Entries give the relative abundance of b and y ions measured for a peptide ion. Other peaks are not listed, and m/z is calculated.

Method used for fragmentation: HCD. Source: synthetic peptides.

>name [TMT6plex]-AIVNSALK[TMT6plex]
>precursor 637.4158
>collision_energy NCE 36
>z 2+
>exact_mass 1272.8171
# m/z	Int.	Ion
301.207	96	b1
376.276	68	y1
414.291	100	b2
489.360	34	y2
513.360	50	b3
560.397	26	y3
627.403	35	b4
647.429	38	y4
714.435	26	b5
761.472	71	y5
785.472	39	b6
860.540	71	y6
898.556	33	b7
973.624	38	y7

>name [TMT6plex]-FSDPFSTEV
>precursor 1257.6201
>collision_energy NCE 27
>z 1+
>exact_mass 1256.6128
# m/z	Int.	Ion
377.239	8	b1
464.271	5	b2
579.298	100	b3
676.350	2	b4
679.330	8	y6
823.419	11	b5
881.389	1	y8
910.451	9	b6
1011.498	8	b7
1140.541	14	b8

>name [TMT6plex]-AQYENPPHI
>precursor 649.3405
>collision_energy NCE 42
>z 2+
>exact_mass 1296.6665
# m/z	Int.	Ion
269.161	34	y2
301.207	23	b1
366.214	25	y3
429.266	69	b2
463.266	27	y4
577.309	1	y5
592.329	48	b3
721.372	68	b4
835.415	100	b5
932.468	1	b6

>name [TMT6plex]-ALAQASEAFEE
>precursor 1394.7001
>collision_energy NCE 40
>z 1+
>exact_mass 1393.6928
# m/z	Int.	Ion
301.207	100	b1
414.291	81	b2
485.328	62	b3
613.387	47	b4
684.424	17	b5
771.456	11	b6
900.499	6	b7
971.536	2	b8

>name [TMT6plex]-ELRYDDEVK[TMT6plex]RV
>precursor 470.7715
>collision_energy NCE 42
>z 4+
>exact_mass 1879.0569
# m/z	Int.	Ion
118.086	4	y1
274.187	4	y2
287.190	3	y5^3+
314.703	24	b3^2+
316.226	22	y3^2+
359.213	69	b1
365.760	9	y4^2+
430.282	25	y5^2+
453.748	46	b5^2+
470.263	10	y9^3+
472.297	22	b2
487.795	32	y6^2+
507.958	11	y10^3+
511.261	100	b6^2+
536.300	21	b9^3+
545.309	25	y7^2+
575.783	41	b7^2+
625.317	9	b8^2+
626.840	20	y8^2+
1021.515	3	b6

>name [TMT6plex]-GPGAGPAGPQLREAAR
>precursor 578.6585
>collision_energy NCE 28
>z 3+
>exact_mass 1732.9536
# m/z	Int.	Ion
175.119	52	y1
287.192	33	b1
317.193	39	y3
446.236	10	y4
470.770	9	y8^2+
512.303	11	b4
569.324	63	b5
611.836	13	y12^2+
644.870	10	b12^2+
709.391	60	b13^2+
724.392	68	y15^2+
737.414	27	b7
744.910	19	b14^2+
780.428	100	b15^2+
794.436	31	b8

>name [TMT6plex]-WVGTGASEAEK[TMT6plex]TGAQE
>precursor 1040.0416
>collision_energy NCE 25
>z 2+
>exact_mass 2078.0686
# m/z	Int.	Ion
276.119	3	y2
416.250	47	b1
505.225	5	y5
515.318	55	b2
572.339	11	b3
673.387	15	b4
730.409	6	b5
782.886	3	y14^2+
787.933	34	b11^2+
801.446	16	b6
838.456	46	b12^2+
862.483	26	y6
866.967	18	b13^2+
888.478	13	b7
902.486	66	b14^2+
966.515	100	b15^2+
991.526	7	y7
1017.520	25	b8
1062.563	20	y8
1088.557	5	b9
1217.600	15	b10
1278.637	12	y10
1406.696	10	y12
1564.765	15	y14
1663.834	6	y15

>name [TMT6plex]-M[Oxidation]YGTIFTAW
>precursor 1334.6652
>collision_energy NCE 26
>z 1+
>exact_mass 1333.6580
# m/z	Int.	Ion
377.206	32	b1
540.269	28	b2
597.290	10	b3
698.338	49	b4
811.422	100	b5
958.491	53	b6
1059.538	52	b7
1130.575	38	b8

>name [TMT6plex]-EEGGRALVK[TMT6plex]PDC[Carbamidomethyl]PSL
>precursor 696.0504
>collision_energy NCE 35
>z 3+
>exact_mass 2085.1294
# m/z	Int.	Ion
219.134	13	y2
316.187	53	y3
359.213	20	b1
379.703	40	b5^2+
415.222	7	b6^2+
476.217	40	y4
488.255	27	b2
521.298	7	b8^2+
602.298	7	b4
688.297	33	y6
699.927	33	b9^2+
799.948	27	y13^2+
805.967	100	b11^2+
864.469	27	y14^2+
885.982	13	b12^2+
942.521	7	b7
1041.589	13	b8
1045.555	13	y7

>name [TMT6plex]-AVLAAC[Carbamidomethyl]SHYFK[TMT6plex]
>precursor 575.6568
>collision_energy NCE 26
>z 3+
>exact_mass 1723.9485
# m/z	Int.	Ion
301.207	5	b1
376.276	58	y1
400.276	11	b2
412.237	31	y4^2+
455.753	10	y5^2+
513.360	8	b3
520.281	92	b8^2+
523.344	100	y2
535.768	7	y6^2+
584.397	16	b4
601.813	58	b9^2+
655.434	22	b5
675.347	20	b10^2+
686.407	88	y3
712.882	7	y10^2+
815.465	24	b6
823.466	14	y4
902.497	35	b7
910.498	6	y5

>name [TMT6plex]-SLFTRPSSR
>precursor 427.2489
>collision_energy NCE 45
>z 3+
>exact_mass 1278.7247
# m/z	Int.	Ion
175.119	55	y1
223.622	5	y4^2+
262.151	12	y2
301.672	2	y5^2+
317.202	100	b1
349.183	24	y3
352.196	3	y6^2+
417.755	3	b5^2+
425.730	4	y7^2+
430.286	81	b2
446.236	79	y4
482.272	2	y8^2+
553.314	2	b8^2+
577.355	25	b3
678.402	5	b4

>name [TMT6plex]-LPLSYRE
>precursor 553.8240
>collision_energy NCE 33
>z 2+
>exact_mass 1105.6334
# m/z	Int.	Ion
148.060	4	y1
304.162	2	y2
343.254	79	b1
382.701	2	y6^2+
440.307	3	b2
480.297	28	b6^2+
640.423	18	b4
667.341	3	y5
764.394	100	y6
803.486	10	b5